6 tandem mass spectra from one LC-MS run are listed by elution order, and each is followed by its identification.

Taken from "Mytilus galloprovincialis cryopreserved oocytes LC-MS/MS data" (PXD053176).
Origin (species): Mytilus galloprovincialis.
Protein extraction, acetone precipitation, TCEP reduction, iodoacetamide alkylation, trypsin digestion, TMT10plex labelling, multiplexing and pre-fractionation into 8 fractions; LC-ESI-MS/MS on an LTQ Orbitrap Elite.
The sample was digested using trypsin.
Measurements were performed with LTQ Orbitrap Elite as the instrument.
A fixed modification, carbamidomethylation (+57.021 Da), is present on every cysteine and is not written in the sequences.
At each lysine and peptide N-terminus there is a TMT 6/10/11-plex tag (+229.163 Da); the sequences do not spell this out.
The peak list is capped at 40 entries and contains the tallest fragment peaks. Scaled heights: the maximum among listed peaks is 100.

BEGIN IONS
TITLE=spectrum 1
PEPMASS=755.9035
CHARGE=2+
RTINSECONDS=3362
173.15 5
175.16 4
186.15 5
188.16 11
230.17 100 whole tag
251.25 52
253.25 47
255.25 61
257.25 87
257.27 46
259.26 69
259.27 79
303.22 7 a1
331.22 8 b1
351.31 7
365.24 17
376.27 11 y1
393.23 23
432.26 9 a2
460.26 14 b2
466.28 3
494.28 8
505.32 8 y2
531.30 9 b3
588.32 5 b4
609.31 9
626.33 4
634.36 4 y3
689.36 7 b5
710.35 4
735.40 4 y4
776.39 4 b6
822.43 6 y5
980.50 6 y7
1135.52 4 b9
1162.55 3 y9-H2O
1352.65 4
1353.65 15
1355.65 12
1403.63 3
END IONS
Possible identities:
1. TEAGTSTEEK (prob. 90%)
Modifications: only the fixed ones
Calculated mass: 1509.7928 Da
Precursor neutral mass: 1509.792 Da

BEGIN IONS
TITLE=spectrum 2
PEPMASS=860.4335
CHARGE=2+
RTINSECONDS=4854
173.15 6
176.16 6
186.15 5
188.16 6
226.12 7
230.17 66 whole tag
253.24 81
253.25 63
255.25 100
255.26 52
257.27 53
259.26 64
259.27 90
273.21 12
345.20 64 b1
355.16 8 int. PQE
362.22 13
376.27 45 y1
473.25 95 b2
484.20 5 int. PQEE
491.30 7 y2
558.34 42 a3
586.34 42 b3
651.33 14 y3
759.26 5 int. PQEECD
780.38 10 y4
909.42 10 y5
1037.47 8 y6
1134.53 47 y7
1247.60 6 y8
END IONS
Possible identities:
1. DQLPQEECDK (prob. 99%)
Modifications: only the fixed ones
Calculated mass: 1718.8551 Da
Precursor neutral mass: 1718.852 Da

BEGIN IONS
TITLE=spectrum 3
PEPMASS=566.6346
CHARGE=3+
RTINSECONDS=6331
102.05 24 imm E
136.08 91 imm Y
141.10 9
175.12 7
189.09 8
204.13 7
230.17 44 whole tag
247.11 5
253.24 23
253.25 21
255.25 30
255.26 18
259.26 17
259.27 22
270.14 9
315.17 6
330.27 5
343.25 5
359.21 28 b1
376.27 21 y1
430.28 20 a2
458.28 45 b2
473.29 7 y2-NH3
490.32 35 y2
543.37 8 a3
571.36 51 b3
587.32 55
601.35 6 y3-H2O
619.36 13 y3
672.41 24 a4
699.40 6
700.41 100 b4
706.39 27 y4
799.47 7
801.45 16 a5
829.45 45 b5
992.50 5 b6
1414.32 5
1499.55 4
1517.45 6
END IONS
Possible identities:
1. EVLEEYSENK (prob. 99%)
Modifications: only the fixed ones
Calculated mass: 1696.8925 Da
Precursor neutral mass: 1696.882 Da

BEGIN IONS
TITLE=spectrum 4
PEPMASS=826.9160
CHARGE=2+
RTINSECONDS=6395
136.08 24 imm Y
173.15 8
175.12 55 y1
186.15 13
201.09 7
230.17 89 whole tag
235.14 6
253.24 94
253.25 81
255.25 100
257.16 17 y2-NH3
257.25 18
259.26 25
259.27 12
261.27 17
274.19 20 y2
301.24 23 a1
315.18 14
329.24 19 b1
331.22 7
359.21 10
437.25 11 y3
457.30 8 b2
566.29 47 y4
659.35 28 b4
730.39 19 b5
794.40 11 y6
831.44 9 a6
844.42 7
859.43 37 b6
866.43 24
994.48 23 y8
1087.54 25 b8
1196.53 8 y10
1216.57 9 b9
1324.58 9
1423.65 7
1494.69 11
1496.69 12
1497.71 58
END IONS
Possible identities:
1. VQSDAEIDEYVR (prob. 99%)
Modifications: only the fixed ones
Calculated mass: 1651.8256 Da
Precursor neutral mass: 1651.817 Da

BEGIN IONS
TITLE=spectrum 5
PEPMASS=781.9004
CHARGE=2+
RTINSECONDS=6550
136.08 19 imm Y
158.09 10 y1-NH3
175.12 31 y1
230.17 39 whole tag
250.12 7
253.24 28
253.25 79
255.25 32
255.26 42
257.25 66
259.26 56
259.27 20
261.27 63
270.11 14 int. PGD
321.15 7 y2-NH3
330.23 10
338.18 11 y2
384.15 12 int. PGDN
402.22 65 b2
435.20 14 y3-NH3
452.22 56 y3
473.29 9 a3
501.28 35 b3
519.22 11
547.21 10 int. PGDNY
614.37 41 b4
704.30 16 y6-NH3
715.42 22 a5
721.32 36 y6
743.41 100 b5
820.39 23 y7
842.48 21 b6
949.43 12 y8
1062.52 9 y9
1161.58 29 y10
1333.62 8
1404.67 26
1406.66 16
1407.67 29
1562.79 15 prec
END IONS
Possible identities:
1. GDVLEVPGDNYR (prob. 99%)
Modifications: only the fixed ones
Calculated mass: 1561.7939 Da
Precursor neutral mass: 1561.786 Da

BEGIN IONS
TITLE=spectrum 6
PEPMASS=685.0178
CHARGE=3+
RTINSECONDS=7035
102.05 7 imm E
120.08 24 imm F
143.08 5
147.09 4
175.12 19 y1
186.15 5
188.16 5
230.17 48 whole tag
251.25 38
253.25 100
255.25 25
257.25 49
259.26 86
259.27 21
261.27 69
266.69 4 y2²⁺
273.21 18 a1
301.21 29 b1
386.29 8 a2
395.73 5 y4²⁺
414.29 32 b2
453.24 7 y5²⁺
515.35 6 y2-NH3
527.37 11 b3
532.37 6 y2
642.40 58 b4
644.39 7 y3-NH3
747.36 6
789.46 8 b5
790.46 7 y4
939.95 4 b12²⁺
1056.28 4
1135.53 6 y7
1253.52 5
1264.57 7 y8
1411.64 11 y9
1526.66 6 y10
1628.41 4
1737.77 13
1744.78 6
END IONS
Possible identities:
1. AILDFEDDDEEKR (prob. 99%)
Modifications: only the fixed ones
Calculated mass: 2052.0417 Da
Precursor neutral mass: 2052.032 Da